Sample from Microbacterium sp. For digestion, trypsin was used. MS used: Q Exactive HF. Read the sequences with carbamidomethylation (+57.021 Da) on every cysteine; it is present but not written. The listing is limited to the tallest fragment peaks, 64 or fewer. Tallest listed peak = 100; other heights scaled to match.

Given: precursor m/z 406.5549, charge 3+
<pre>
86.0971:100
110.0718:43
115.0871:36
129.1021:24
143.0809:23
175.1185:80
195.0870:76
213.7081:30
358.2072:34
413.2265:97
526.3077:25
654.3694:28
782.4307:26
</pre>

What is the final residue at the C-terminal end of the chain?
Arginine, i.e. R.

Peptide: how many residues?
The peptide has 12 residues.

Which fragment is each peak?
175.1185 (y1) | 413.2265 (y3) | 526.3077 (y4) | 654.3694 (y6) | 782.4307 (y7) | 143.0809 (b2) | 115.0871 (a2) | 195.0870 (internal-GH) | 86.0971 (immonium L/I) | 110.0718 (immonium H)

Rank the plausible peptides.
{"AAGHVQGALTHR": 0.99}

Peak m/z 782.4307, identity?
The m/z 782.4307 peak is y7, meaning the last 7 residues (QGALTHR), charge 1+.

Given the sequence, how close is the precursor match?
The computed m/z is 406.5548; the error is therefore +0.3 ppm.

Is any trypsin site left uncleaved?
There are none.